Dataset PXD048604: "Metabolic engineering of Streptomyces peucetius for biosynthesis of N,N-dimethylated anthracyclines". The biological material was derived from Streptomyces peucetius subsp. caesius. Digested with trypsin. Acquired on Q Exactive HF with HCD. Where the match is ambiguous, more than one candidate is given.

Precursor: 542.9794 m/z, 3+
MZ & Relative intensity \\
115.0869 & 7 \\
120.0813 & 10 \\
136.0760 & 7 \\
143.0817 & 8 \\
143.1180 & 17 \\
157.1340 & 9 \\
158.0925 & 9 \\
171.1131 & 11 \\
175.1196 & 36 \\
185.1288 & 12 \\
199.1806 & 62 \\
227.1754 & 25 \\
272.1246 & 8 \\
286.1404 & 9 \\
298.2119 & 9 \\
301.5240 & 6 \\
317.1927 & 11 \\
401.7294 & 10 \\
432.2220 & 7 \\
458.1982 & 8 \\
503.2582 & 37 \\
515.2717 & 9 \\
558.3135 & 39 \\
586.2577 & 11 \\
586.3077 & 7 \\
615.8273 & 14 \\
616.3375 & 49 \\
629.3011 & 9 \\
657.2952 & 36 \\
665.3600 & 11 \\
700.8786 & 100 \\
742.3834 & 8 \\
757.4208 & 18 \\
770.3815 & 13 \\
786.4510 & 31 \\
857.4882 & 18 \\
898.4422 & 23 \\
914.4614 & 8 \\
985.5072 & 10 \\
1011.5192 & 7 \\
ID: IIAVDLAESRLEAAR
Assignment confidence: 0.99
Monoisotopic mass: 1625.9101 Da
Precursor mass error: +3.9 ppm
Bonds covered: 8 of 14
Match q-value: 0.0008
Order taken from the database: L6-E8, S9-E12
What each peak is: 115.0869 is int AA-CO | 143.0817 is int AA | 143.1180 is int AV-CO | 157.1340 is int IA-CO | 158.0925 is y1-NH3+ | 171.1131 is int AV | 175.1196 is y1+ | 185.1288 is int IA | 199.1806 is a2+ | 227.1754 is b2+ | 272.1246 is int EAA | 286.1404 is int AVD | 298.2119 is b3+ | 317.1927 is y3+ | 401.7294 is y7++ | 558.3135 is y10++ | 615.8273 is y11++ | 665.3600 is y12++ | 700.8786 is y13++ | 757.4208 is y14++ | 914.4614 is y8-NH3+ | 985.5072 is y9-NH3+